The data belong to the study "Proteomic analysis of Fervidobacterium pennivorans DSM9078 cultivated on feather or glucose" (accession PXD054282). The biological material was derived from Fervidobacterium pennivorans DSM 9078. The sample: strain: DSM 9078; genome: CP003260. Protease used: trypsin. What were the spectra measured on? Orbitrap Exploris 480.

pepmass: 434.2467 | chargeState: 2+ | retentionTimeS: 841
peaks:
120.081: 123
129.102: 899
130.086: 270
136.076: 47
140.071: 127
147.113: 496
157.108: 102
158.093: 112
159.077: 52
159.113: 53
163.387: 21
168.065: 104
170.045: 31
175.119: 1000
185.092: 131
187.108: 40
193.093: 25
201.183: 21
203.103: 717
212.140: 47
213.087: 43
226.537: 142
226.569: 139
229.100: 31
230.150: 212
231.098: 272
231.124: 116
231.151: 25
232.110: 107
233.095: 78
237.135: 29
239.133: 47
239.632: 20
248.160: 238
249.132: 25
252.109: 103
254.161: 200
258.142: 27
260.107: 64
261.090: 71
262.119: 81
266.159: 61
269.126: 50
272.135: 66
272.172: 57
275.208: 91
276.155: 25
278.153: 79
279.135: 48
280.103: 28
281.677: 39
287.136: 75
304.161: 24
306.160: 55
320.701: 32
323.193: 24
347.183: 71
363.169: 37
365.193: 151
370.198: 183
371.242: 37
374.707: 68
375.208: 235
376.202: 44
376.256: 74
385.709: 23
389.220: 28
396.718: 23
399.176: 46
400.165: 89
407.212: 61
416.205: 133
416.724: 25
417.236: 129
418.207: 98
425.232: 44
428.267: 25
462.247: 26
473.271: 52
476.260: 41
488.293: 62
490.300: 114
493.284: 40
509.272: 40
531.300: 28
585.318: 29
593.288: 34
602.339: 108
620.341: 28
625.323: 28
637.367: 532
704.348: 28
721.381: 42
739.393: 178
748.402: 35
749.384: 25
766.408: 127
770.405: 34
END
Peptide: KHNLPMK
How sure: very strong
Theoretical neutral mass: 866.4796 Da; Precursor mass error: -0.9 ppm; Matched intensity: 26%; Backbone bonds with an ion: 6 of 6; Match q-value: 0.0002; Organism: Fervidobacterium pennivorans; Measured neutral mass: 866.479 Da
Fragment assignments: 147.113 (y1); 278.153 (y2); 375.208 (y3); 488.293 (y4); 602.339 (y5); 739.393 (y6); 370.198 (y6^2); 266.159 (b2); 493.284 (b4); 721.381 (b6); 129.102 (y1-H2O); 130.086 (y1-NH3); 585.318 (y5-NH3); 249.132 (b2-NH3); 476.260 (b4-NH3); 704.348 (b6-NH3)